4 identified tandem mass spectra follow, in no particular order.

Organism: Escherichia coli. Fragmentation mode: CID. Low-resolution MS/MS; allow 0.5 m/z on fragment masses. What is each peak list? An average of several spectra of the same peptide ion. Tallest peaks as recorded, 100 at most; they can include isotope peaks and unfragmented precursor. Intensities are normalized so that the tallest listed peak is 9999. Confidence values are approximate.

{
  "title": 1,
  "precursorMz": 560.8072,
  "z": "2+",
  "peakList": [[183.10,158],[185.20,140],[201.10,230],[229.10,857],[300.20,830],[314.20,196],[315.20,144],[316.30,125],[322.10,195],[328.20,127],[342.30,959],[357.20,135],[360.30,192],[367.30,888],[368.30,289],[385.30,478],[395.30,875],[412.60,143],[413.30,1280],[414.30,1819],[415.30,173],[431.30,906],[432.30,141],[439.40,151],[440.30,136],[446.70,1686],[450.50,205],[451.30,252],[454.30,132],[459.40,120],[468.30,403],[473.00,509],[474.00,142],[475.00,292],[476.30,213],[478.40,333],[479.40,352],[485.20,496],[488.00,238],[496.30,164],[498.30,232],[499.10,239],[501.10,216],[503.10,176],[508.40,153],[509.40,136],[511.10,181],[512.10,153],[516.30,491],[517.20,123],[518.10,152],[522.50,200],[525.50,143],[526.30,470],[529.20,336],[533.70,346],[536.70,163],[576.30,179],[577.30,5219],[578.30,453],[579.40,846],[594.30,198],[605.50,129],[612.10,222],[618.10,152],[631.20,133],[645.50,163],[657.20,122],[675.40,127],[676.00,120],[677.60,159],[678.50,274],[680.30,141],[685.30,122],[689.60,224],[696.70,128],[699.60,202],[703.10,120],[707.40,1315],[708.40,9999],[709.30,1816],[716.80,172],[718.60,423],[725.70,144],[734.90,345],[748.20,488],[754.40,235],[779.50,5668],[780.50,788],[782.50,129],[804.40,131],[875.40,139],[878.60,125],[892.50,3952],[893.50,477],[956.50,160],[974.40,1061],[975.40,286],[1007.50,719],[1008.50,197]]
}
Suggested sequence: IDLAMYPAVK
ID confidence: 0.99
Assigned peaks: 708.40 -> y6, 779.50 -> y7, 577.30 -> y5, 892.50 -> y8, 414.30 -> y4, 709.30 -> y6 iso1, 446.70 -> y8^2+, 707.40 -> b6, 413.30 -> b4, 974.40 -> b9, 342.30 -> b3, 395.30 -> b4-18, 229.10 -> b2, 300.20 -> y3-17, 780.50 -> y7 iso1, 1007.50 -> y9, 516.30 -> a5, 385.30 -> a4, 893.50 -> y8 iso1, 526.30 -> b5-18, 578.30 -> y5 iso1, 975.40 -> b9 iso1, 201.10 -> a2, 1008.50 -> y9 iso1, 415.30 -> y4 iso1

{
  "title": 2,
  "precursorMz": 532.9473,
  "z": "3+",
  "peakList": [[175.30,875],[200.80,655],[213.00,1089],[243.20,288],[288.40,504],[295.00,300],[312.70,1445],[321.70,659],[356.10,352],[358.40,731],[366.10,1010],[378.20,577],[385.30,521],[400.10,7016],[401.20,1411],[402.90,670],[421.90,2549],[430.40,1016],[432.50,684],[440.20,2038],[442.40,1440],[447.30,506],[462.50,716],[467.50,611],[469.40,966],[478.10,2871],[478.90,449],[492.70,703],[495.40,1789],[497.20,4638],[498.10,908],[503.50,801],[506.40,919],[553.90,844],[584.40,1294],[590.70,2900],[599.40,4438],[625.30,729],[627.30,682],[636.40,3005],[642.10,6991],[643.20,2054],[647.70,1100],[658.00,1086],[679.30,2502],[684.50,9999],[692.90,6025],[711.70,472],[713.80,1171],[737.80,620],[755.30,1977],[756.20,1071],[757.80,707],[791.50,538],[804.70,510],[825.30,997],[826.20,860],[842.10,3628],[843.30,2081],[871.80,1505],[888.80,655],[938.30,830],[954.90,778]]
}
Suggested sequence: IVLNNC(+57.02)QLQNPQR
ID confidence: 0.99
Assigned peaks: 400.10 -> y3, 642.10 -> y5, 692.90 -> y11^2+, 599.40 -> b10^2+, 636.40 -> y10^2+, 478.10 -> b8^2+, 421.90 -> b7^2+, 643.20 -> y5 iso1, 440.20 -> b4, 755.30 -> y6, 442.40 -> y7^2+, 401.20 -> y3 iso1, 647.70 -> b11^2+, 213.00 -> b2, 756.20 -> y6 iso1, 825.30 -> b7-17, 321.70 -> y5^2+, 378.20 -> y6^2+, 711.70 -> b12^2+

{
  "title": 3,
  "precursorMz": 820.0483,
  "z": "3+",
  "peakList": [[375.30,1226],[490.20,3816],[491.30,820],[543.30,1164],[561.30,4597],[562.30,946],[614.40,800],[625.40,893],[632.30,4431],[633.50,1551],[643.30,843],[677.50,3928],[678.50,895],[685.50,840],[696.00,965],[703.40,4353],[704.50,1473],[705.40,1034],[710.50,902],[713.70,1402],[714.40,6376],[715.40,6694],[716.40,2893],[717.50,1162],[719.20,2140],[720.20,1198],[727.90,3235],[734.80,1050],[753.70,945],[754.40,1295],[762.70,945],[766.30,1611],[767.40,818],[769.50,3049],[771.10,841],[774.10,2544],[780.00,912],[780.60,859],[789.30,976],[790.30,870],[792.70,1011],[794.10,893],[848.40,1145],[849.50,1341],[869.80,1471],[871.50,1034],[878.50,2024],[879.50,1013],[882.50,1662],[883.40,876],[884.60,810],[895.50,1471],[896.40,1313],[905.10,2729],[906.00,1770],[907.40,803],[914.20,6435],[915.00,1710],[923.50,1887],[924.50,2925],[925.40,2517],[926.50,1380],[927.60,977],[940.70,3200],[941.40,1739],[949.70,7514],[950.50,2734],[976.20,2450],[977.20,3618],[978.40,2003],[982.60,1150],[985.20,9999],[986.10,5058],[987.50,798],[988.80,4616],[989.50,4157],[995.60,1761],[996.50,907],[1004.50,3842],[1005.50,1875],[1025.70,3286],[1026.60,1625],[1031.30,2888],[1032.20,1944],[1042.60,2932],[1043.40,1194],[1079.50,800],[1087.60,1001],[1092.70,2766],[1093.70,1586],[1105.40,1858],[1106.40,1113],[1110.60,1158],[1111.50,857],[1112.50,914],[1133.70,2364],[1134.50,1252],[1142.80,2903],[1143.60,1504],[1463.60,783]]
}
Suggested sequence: HQLM(+15.99)VEQLDNETWDAAADTVR
ID confidence: 0.99
Assigned peaks: 985.20 -> b17^2+, 949.70 -> b16^2+, 914.20 -> b15^2+, 561.30 -> y5, 632.30 -> y6, 703.40 -> y7, 677.50 -> b11^2+, 1004.50 -> y9, 490.20 -> y4, 727.90 -> b12^2+, 1042.60 -> b18^2+, 1142.80 -> b20^2+, 1133.70 -> b20-18^2+, 878.50 -> b14^2+, 1005.50 -> y9 iso1, 882.50 -> b7, 704.50 -> y7 iso1, 754.40 -> b6, 375.30 -> y3, 543.30 -> y5-18, 1110.60 -> b9, 562.30 -> y5 iso1, 625.40 -> b5, 883.40 -> b7 iso1, 1111.50 -> b9 iso1, 491.30 -> y4 iso1, 987.50 -> y9-17, 1463.60 -> y13

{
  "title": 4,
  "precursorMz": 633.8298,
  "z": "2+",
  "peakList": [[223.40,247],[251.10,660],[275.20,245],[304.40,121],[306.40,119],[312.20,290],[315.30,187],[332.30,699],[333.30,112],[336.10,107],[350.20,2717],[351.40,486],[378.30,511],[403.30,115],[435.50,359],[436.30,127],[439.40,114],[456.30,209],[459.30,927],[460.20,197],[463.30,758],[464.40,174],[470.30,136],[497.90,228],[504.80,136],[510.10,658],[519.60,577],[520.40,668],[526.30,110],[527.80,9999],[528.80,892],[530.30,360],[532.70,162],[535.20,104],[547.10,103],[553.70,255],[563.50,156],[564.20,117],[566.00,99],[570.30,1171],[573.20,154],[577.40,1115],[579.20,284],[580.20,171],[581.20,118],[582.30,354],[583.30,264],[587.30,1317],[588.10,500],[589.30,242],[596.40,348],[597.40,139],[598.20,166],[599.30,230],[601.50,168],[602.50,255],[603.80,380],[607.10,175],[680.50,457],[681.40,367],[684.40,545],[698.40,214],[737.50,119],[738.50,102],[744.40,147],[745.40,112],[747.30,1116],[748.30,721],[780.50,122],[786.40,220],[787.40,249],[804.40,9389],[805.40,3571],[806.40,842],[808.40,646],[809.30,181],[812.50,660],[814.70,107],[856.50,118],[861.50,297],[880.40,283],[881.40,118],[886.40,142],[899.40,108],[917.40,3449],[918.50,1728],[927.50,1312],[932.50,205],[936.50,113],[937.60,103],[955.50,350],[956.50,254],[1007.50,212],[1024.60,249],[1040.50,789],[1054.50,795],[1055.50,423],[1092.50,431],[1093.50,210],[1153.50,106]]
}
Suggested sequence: IVHLGC(+57.02)GAFHR
ID confidence: 0.99
Assigned peaks: 527.80 -> y9^2+, 804.40 -> y7, 805.40 -> y7 iso1, 917.40 -> y8, 350.20 -> b3, 918.50 -> y8 iso1, 587.30 -> y5, 927.50 -> a9, 570.30 -> y5-17, 747.30 -> y6, 577.40 -> y10^2+, 459.30 -> y3, 1054.50 -> y9, 463.30 -> b4, 332.30 -> b3-18, 520.40 -> b5, 808.40 -> b8, 351.40 -> b3 iso1, 680.50 -> b6, 1092.50 -> b10, 1055.50 -> y9 iso1, 530.30 -> y4, 955.50 -> b9, 312.20 -> y2, 956.50 -> b9 iso1, 787.40 -> y7-17, 1093.50 -> b10 iso1, 460.20 -> y3 iso1, 809.30 -> b8 iso1, 464.40 -> b4 iso1